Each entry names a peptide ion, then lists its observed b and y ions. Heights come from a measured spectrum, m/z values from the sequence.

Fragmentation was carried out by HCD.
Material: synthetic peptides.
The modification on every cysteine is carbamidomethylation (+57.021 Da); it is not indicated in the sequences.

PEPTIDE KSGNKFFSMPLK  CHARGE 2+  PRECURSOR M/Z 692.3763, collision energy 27
147.113/37 (y1); 216.134/7 (b2); 260.197/11 (y2);
357.250/100 (y3); 387.199/8 (b4); 488.290/9 (y4);
515.294/24 (b5); 562.781/18 (b10 2+); 575.322/12 (y5);
584.813/15 (y10 2+); 619.324/44 (b11 2+); 628.329/93 (y11 2+);
662.362/5 (b6); 722.391/22 (y6); 809.430/8 (b7);
869.459/32 (y7); 896.462/7 (b8); 997.554/12 (y8);
1027.503/62 (b9); 1168.618/13 (y10); 1237.640/19 (b11);
1255.650/26 (y11)

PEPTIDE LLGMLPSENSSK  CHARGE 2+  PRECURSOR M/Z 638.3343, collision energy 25
147.113/1 (y1); 227.175/21 (b2); 284.197/16 (b3);
374.677/3 (y7 2+); 415.237/28 (b4); 431.219/3 (y8 2+);
435.220/2 (y4); 525.250/2 (y10 2+); 528.321/15 (b5);
581.792/6 (y11 2+); 651.294/2 (y6); 748.347/100 (y7);
861.431/26 (y8); 992.472/6 (y9); 1049.493/60 (y10);
1162.577/3 (y11)

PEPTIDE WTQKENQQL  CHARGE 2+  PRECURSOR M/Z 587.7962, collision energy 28
132.102/18 (y1); 260.160/32 (y2); 288.134/78 (b2);
388.219/6 (y3); 394.190/22 (b6 2+); 416.193/14 (b3);
444.233/10 (y7 2+); 458.220/80 (b7 2+); 494.757/4 (y8 2+);
502.262/8 (y4); 522.249/44 (b8 2+); 544.288/10 (b4);
631.305/6 (y5); 673.330/24 (b5); 759.400/52 (y6);
787.373/36 (b6); 887.458/100 (y7); 915.432/76 (b7);
988.506/96 (y8); 1043.490/16 (b8)

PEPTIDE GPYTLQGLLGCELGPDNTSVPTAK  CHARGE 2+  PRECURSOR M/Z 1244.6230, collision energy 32
155.081/8 (b2); 218.150/13 (y2); 318.145/8 (b3);
319.198/6 (y3); 416.250/100 (y4); 419.193/8 (b4);
532.277/7 (b5); 602.351/7 (y6); 703.398/7 (y7);
817.441/11 (y8); 830.441/9 (b8); 943.525/5 (b9);
1029.521/13 (y10); 1086.543/23 (y11); 1199.627/6 (y12);
1545.721/20 (y15); 1658.805/12 (y16); 1828.911/7 (y18)

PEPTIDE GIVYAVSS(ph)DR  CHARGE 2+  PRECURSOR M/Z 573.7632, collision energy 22
171.113/36 (b2); 175.119/5 (y1); 270.181/75 (b3);
290.146/8 (y2); 433.245/18 (b4); 439.176/20 (y7 2+);
457.144/13 (y3); 488.710/41 (y8 2+); 504.282/27 (b5);
544.176/33 (y4); 603.350/18 (b6); 643.245/58 (y5);
690.382/4 (b7); 714.282/81 (y6); 877.345/100 (y7);
976.414/29 (y8)

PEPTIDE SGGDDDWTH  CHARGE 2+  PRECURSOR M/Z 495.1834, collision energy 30
145.061/100 (b2); 156.077/67 (y1); 202.082/31 (b3);
257.124/48 (y2); 317.109/12 (b4); 394.646/18 (y6 2+);
443.204/29 (y3); 451.667/9 (y8 2+); 558.231/31 (y4);
673.258/58 (y5); 788.285/34 (y6); 845.306/76 (y7);
902.328/45 (y8)

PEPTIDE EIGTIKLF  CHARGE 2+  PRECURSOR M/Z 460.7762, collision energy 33
166.086/93 (y1); 243.134/19 (b2); 260.678/3 (y4 2+);
279.170/21 (y2); 311.202/10 (y5 2+); 407.265/100 (y3);
520.349/56 (y4); 621.397/8 (y5); 678.419/76 (y6);
755.466/9 (b7)

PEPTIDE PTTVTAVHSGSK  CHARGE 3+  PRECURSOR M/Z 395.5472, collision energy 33
147.113/23 (y1); 199.108/29 (b2); 234.145/10 (y2);
258.132/24 (y5 2+); 291.166/14 (y3); 300.155/10 (b3);
307.666/7 (y6 2+); 343.185/8 (y7 2+); 378.198/69 (y4);
393.709/18 (y8 2+); 399.224/5 (b4); 443.243/7 (y9 2+);
493.767/4 (y10 2+); 500.271/6 (b5); 515.257/81 (y5);
571.309/8 (b6); 614.326/37 (y6); 685.363/37 (y7);
786.410/100 (y8); 885.479/25 (y9)

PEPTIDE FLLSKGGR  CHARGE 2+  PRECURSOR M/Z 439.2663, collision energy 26
175.119/1 (y1); 209.132/2 (y4 2+); 252.648/4 (y5 2+);
261.160/47 (b2); 289.162/14 (y3); 309.190/44 (y6 2+);
365.732/25 (y7 2+); 374.244/5 (b3); 417.257/14 (y4);
461.276/2 (b4); 504.289/63 (y5); 617.373/100 (y6);
730.457/6 (y7)